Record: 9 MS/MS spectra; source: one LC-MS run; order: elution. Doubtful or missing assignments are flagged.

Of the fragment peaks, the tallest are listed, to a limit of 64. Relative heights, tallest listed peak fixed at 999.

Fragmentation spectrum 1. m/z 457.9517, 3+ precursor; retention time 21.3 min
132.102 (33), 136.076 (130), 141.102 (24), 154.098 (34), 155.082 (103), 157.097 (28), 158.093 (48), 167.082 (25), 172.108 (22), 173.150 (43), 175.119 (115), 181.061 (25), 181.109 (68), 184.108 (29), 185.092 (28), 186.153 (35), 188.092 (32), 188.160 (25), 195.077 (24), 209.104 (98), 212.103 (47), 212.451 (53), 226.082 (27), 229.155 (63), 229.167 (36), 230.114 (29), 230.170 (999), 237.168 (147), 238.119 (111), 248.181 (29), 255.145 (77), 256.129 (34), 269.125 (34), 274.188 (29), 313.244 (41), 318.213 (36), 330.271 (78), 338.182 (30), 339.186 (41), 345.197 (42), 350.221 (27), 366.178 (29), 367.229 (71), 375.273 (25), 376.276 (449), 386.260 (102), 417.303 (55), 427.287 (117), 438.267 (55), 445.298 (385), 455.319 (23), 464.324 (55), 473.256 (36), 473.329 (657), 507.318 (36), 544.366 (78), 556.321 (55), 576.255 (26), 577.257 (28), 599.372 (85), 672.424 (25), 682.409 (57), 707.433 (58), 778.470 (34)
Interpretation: K[+229.1629]SPGTQAPK[+229.1629] [0.85]
Formula: C55[13C]8H108N14[15N]2O17; Protein's organism: Mus musculus
Fragment matches: 230.170 is intact tag | 473.329 is y2 | 376.276 is y1 | 445.298 is b2 | 237.168 is y2++ | 427.287 is b2-H2O | 238.119 is PGT-H2O internal | 599.372 is b4 | 330.271 is a1 | 544.366 is y3 | 682.409 is b5-H2O | 417.303 is a2 | 256.129 is PGT internal | 672.424 is y4 | 455.319 is y2-H2O

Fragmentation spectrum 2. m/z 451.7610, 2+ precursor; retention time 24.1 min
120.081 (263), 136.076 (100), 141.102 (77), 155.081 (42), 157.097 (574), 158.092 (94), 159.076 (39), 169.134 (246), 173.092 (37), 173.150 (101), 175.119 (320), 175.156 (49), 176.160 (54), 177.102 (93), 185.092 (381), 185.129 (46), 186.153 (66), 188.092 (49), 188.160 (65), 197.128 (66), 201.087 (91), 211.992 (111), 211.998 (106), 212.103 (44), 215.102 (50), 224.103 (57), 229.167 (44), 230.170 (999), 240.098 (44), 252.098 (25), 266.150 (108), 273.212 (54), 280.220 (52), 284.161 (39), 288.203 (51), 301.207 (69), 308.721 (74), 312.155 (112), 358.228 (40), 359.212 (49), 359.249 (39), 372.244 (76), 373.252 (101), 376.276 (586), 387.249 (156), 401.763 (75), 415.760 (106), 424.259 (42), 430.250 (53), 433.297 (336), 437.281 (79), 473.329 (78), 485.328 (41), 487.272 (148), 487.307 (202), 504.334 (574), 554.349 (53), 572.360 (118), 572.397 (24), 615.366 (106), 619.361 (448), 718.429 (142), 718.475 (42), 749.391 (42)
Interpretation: SPVDAGK[+229.1629] [0.98]
Formula: C36[13C]4H68N9[15N]O13; Protein's organism: Mus musculus
Fragment matches: 230.170 is intact tag | 376.276 is y1 | 504.334 is y3 | 157.097 is a2 | 619.361 is y4 | 185.092 is b2 | 433.297 is y2 | 487.307 is y3-NH3 | 718.429 is y5 | 312.155 is PVD internal | 266.150 is b3-H2O | 359.249 is y1-NH3 | 284.161 is b3

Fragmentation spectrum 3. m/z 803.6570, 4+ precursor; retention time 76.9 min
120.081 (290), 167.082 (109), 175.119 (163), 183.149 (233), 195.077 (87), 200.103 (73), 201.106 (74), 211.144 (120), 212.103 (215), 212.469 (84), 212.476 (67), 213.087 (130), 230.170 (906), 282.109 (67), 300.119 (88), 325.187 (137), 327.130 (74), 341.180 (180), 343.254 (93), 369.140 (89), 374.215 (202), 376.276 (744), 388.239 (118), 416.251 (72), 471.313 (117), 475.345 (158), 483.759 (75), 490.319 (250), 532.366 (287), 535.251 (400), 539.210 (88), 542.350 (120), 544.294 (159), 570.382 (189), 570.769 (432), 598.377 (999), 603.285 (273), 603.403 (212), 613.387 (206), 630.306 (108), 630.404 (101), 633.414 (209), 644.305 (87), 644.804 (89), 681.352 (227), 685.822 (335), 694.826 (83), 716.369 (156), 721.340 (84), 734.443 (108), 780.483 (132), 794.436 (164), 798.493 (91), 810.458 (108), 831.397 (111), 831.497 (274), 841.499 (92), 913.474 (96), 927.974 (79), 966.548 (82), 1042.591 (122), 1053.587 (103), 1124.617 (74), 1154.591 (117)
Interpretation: [+229.1629]-EANHLC[+57.0215]DAFTAQAGQPIN[+0.9840]PNPMLNK[+229.1629] picked at isotope +1 [0.55]; else [+229.1629]-EANHLC[+57.0215]DAFTAQ[+0.9840]AGQPINPNPMLNK[+229.1629] picked at isotope +1 [0.15]; else [+229.1629]-EANHLC[+57.0215]DAFTAQAGQ[+0.9840]PINPNPMLNK[+229.1629] picked at isotope +1 [0.15]
Protein's organism: Mus musculus
Fragment matches (first sequence): 230.170 is intact tag | 376.276 is y1 | 570.769 is b8++ | 535.251 is b7++ | 685.822 is b10-H2O++ | 120.081 is Imm-F | 831.497 is y5 | 490.319 is y2 | 681.352 is b4 | 603.403 is y3 | 341.180 is b4++ | 794.436 is b5 | 544.294 is b3 | 1042.591 is y7 | 734.443 is y4 | 644.804 is b9++ isotope | 644.305 is b9++ | 721.340 is b11-H2O++ | 694.826 is b10++ | 327.130 is N[+0.9840]PN internal | 416.251 is y5++

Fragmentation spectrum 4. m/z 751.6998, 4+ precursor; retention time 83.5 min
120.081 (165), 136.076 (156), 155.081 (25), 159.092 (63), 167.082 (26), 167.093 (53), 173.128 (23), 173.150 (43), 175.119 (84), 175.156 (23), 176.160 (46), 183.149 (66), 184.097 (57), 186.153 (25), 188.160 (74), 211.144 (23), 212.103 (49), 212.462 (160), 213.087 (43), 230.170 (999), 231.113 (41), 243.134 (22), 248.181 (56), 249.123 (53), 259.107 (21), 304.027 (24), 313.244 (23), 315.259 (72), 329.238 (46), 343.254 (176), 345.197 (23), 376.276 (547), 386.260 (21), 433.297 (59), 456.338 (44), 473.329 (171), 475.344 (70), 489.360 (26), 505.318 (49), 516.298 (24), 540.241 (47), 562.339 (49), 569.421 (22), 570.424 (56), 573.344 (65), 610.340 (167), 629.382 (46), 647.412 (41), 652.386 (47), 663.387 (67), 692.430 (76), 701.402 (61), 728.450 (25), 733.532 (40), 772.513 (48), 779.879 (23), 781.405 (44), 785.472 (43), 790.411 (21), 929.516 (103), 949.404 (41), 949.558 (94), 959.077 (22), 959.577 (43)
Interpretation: [+229.1629]-LTEQLDLK[+229.1629]EEQIEELK[+229.1629]K[+229.1629] picked at isotope +1 [0.80]
Fragment matches: 230.170 is intact tag | 376.276 is y1 | 343.254 is b1 | 929.516 is b6 | 315.259 is a1 | 573.344 is b3 | 701.402 is b4 | 733.532 is y2

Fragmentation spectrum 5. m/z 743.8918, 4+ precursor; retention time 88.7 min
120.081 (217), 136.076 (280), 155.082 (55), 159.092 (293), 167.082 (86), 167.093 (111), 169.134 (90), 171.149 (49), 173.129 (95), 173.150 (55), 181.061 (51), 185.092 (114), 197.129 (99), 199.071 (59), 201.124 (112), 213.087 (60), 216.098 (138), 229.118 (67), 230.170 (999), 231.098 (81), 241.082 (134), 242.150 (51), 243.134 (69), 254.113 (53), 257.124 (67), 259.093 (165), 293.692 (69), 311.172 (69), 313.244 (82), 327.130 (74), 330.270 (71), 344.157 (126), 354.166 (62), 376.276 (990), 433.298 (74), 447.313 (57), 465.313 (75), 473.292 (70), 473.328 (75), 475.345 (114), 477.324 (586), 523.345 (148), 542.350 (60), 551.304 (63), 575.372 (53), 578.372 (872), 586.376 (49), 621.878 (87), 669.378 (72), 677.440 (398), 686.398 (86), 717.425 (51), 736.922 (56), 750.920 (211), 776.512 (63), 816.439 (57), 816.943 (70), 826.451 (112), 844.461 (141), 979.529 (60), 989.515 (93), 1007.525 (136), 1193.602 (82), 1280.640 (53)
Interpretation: EELDK[+229.1629]YWSQQIEESTTVVTTK[+229.1629] [0.99]
Formula: C126[13C]8H212N28[15N]2O45; Protein's organism: Mus musculus
Fragment matches: 230.170 is intact tag | 376.276 is y1 | 578.372 is y3 | 477.324 is y2 | 677.440 is y4 | 159.092 is Imm-W | 136.076 is Imm-Y | 259.093 is b2 | 844.461 is b5 | 216.098 is SQ internal | 1007.525 is b6 | 241.082 is b2-H2O | 344.157 is SQQ internal | 201.124 is TV internal | 826.451 is b5-H2O | 173.129 is TV-CO internal | 989.515 is b6-H2O | 1193.602 is b7 | 231.098 is a2 | 473.292 is DK[+229.1629] internal | 243.134 is EL internal | 229.118 is LD internal | 257.124 is QQ internal | 776.512 is y5 | 354.166 is b3-H2O | 979.529 is a6 | 1280.640 is b8 | 242.150 is QI internal | 586.376 is LDK[+229.1629] internal

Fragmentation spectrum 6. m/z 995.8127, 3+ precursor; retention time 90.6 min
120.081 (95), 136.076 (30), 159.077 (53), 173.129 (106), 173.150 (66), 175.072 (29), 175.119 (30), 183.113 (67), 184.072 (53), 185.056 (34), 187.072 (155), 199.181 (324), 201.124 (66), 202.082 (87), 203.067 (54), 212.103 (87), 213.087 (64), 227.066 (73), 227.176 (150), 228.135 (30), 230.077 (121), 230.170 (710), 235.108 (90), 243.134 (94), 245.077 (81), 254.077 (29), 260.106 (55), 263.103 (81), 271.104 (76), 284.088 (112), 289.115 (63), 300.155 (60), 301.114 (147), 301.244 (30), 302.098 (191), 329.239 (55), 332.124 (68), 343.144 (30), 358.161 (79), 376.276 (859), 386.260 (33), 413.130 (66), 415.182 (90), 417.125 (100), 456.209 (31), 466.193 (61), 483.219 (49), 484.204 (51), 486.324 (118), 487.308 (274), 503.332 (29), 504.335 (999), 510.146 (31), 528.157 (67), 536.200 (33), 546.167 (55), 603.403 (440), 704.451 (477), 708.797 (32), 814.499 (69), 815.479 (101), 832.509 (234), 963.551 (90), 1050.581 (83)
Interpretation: LLEDGEDFSLNDALDSSNSMQTVQK[+229.1629] [0.90]
Formula: C122[13C]4H202N31[15N]O49S; Protein's organism: Mus musculus
Fragment matches: 504.335 is y2 | 376.276 is y1 | 230.170 is intact tag | 704.451 is y4 | 603.403 is y3 | 199.181 is a2 | 487.308 is y2-NH3 | 832.509 is y5 | 302.098 is EDG internal | 187.072 is GE internal | 227.176 is b2 | 301.114 is NDA internal | 230.077 is ND internal | 486.324 is y2-H2O | 284.088 is EDG-H2O internal | 173.129 is SL-CO internal | 815.479 is y5-NH3 | 417.125 is DGED internal | 120.081 is Imm-F | 243.134 is LE internal | 415.182 is LEDG internal | 963.551 is y6 | 235.108 is FS internal | 202.082 is SN internal | 1050.581 is y7 | 245.077 is ED internal | 263.103 is DF internal | 358.161 is LED internal | 271.104 is SSN-H2O internal | 227.066 is ED-H2O internal | 814.499 is y5-H2O | 183.113 is SL-H2O internal | 201.124 is SL internal | 289.115 is SSN internal | 300.155 is DAL internal | 260.106 is MQ internal | 203.067 is DS internal | 159.077 is GE-CO internal | 184.072 is SN-H2O internal | 185.056 is DS-H2O internal | 228.135 is LN internal | 175.072 is SS internal

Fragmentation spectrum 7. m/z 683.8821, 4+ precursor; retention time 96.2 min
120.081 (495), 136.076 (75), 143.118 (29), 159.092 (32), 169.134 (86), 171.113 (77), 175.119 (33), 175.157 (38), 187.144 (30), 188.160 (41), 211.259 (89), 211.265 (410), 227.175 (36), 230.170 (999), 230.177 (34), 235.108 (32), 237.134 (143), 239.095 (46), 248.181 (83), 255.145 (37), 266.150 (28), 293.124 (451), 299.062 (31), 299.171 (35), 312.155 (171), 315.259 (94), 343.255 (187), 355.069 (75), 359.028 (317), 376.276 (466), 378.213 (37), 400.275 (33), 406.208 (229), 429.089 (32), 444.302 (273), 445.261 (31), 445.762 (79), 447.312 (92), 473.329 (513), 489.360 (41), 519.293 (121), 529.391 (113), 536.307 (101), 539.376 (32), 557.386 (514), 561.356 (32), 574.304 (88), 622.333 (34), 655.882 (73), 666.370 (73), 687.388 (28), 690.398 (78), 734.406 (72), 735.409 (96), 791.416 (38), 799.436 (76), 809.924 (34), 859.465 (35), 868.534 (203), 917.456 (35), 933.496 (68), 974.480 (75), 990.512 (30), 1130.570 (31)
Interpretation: [+229.1629]-ITLPVDFVTADK[+229.1629]FDENAK[+229.1629] plus a sodium ion in place of a proton (+21.982 Da), site not determined [0.90]
Protein's organism: Mus musculus
Fragment matches: 230.170 is intact tag | 557.386 is b3 | 120.081 is Imm-F | 376.276 is y1 | 444.302 is b2 | 868.534 is b6 | 343.255 is b1 | 312.155 is PVD internal | 529.391 is a3 | 315.259 is a1 | 447.312 is y2 | 690.398 is y4 | 974.480 is y6 | 666.370 is y7++ | 859.465 is y11++ | 809.924 is y10++ | 622.333 is y12+++ | 539.376 is b3-H2O | 561.356 is y3 | 990.512 is y13++

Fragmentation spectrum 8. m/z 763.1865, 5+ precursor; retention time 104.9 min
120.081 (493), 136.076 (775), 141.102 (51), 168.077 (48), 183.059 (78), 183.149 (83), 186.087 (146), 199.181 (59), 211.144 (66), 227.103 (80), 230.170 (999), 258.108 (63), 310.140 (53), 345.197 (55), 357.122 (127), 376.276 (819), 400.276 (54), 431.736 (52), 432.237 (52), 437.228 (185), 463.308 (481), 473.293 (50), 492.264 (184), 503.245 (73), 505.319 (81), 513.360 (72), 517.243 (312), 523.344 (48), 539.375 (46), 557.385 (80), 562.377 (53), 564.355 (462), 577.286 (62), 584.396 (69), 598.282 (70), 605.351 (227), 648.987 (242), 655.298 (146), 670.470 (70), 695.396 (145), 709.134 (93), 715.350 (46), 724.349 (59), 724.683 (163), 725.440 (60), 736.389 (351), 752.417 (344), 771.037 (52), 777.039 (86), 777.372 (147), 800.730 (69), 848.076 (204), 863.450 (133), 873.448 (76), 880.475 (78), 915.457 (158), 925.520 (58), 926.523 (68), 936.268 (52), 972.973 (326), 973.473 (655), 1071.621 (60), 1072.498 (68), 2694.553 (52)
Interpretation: [+229.1629]-DFIMHC[+57.0215]FEYK[+229.1629]DPETGVN[+0.9840]YLIQGMTSK[+229.1629] [0.60]; else [+229.1629]-DFIMHC[+57.0215]FEYK[+229.1629]DPETGVNYLIQGMTSK[+229.1629] picked at isotope +1 [0.30]
The extra dalton could be deamidation or an isotope peak.
Protein's organism: Mus musculus
Fragment matches (first sequence): 230.170 is intact tag | 376.276 is y1 | 136.076 is Imm-Y | 973.473 is b11++ isotope | 120.081 is Imm-F | 463.308 is y2 | 564.355 is y3 | 736.389 is b4 | 752.417 is y5 | 972.973 is b11++ | 517.243 is b6++ | 648.987 is b11+++ | 605.351 is b3 | 437.228 is b5++ | 492.264 is b2 | 915.457 is b10++ | 777.372 is b15+++ isotope | 655.298 is b8++ | 186.087 is QG internal | 695.396 is y4 | 863.450 is y6-NH3 | 777.039 is b15+++ | 227.103 is PE internal | 880.475 is y6 | 873.448 is b5 | 724.349 is b13+++ | 345.197 is b1 | 432.237 is y6-H2O++ isotope | 431.736 is y6-H2O++ | 473.293 is K[+229.1629]D internal

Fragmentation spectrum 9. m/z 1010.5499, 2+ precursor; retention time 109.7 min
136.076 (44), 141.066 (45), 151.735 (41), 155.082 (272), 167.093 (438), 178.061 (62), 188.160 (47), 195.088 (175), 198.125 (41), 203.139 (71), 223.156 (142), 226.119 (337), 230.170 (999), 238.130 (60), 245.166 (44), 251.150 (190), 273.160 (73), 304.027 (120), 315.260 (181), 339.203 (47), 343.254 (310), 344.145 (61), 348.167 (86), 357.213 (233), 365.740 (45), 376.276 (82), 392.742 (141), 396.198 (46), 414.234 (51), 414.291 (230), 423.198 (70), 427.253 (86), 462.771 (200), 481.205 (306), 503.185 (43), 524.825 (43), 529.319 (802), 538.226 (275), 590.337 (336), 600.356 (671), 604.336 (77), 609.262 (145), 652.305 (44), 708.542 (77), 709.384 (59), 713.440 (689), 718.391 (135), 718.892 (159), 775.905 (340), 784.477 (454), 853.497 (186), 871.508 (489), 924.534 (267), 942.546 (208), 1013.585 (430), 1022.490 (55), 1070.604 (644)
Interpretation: [+229.1629]-IADALASAAGHLDDLPGAL [0.99]
Formula: C86[13C]4H147N22[15N]O29; Protein's organism: Mus musculus
Fragment matches: 230.170 is intact tag | 529.319 is b3 | 713.440 is b5 | 600.356 is b4 | 1070.604 is b10 | 871.508 is b7 | 784.477 is b6 | 167.093 is GH-CO internal | 1013.585 is b9 | 775.905 is b14++ | 226.119 is PGA internal | 343.254 is b1 | 481.205 is HLDD internal | 155.082 is PG internal | 924.534 is b8-H2O | 357.213 is y4 | 414.291 is b2 | 942.546 is b8 | 251.150 is HL internal | 853.497 is b7-H2O | 315.260 is a1 | 195.088 is GH internal | 718.892 is b13++ isotope | 223.156 is HL-CO internal | 718.391 is b13++ | 604.336 is b11++ | 203.139 is y2 | 423.198 is GHLD internal | 344.145 is LDD internal | 709.384 is b13-H2O++ | 339.203 is y4-H2O

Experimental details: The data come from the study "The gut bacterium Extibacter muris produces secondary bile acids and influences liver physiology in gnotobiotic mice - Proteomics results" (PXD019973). This one is from Mus musculus. The sample: material: liver. Enzyme: trypsin. Acquisition instrument: Q Exactive HF.